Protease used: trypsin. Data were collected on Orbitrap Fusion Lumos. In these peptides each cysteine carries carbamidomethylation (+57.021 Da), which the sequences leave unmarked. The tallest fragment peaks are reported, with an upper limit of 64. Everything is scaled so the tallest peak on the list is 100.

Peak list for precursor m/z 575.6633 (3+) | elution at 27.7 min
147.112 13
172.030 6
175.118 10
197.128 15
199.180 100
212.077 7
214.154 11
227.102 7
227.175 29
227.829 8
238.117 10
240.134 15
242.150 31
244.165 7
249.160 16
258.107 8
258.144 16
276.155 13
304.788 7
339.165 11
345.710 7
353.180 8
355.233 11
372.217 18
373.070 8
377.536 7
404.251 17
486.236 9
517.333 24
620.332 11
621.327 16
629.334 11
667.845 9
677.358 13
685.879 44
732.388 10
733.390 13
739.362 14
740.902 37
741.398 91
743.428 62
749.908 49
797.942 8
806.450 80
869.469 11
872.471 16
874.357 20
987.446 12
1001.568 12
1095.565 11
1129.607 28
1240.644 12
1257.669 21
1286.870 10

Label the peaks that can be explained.
147.112 y1 | 199.180 a2 | 214.154 int. LQ-CO | 227.102 int. EP | 227.175 b2 | 242.150 int. LQ | 258.107 int. QE | 258.144 y2-H2O | 276.155 y2 | 355.233 b3 | 372.217 y6++ | 404.251 y3 | 517.333 y4 | 620.332 y10-H2O++ | 629.334 y10++ | 685.879 y11++ | 740.902 y12-H2O++ | 741.398 y12-NH3++ | 743.428 y6 | 749.908 y12++ | 797.942 y13-NH3++ | 806.450 y13++ | 872.471 y7 | 1129.607 y9 | 1240.644 y10-NH3 | 1257.669 y10

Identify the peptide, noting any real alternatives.
ILQLQEKEPELKEK, probability 99%

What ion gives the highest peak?
The peak at m/z 199.180 is assigned to a2, which represents the first 2 residues (IL), charge 1+, minus CO.